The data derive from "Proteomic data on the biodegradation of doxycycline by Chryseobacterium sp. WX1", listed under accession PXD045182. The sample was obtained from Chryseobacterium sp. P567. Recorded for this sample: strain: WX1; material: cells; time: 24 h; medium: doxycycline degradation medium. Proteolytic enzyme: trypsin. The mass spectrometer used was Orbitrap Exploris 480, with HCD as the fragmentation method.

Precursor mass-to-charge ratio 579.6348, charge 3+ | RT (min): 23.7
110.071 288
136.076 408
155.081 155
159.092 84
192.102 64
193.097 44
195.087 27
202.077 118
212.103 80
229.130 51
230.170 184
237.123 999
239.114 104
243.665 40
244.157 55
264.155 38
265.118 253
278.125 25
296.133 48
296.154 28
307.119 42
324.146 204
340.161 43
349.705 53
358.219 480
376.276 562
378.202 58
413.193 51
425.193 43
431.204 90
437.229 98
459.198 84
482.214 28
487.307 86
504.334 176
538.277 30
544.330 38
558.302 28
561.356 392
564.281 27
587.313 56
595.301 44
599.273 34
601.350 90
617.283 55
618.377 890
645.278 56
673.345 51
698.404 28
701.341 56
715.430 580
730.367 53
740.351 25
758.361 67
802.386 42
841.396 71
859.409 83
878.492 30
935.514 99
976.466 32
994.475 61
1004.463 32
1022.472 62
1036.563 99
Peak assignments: y1 (376.276), y2 (504.334), y3 (561.356), y4 (618.377), y5 (715.430), y5^2+ (358.219), y6 (878.492), y7 (935.514), y8 (1036.563), y9^2+ (587.313), b2 (265.118), b3 (378.202), b4 (564.281), b5 (701.341), b6 (802.386), b7 (859.409), b8 (1022.472), b11^2+ (617.283), y2-NH3 (487.307), y2-NH3^2+ (244.157), y3-NH3 (544.330), y4-NH3 (601.350), y5-NH3 (698.404), y5-NH3^2+ (349.705), b7-H2O (841.396), b8-H2O (1004.463), a2 (237.123), a5 (673.345), a8 (994.475), internal PG (155.081), internal PGG (212.103), internal HT (239.114), internal HTG-H2O (278.125), internal HTG (296.133), internal WH (324.146), internal PGGQ (340.161), internal WHT (425.193), internal IWH (437.229), internal HTGY (459.198), internal WHTG (482.214), internal IWHT (538.277), immonium H (110.071), immonium Y (136.076), immonium W (159.092), intact tag (230.170)
ID: TYIWHTGYPGGQK(tmt) (0.99)
Molecular formula: C79[13C]4H118N19[15N]O21 | Theoretical neutral mass: 1735.8885 Da | Intensity explained: 89% | Backbone bonds with an ion: 11 of 12 | Observed mass: 1735.883 Da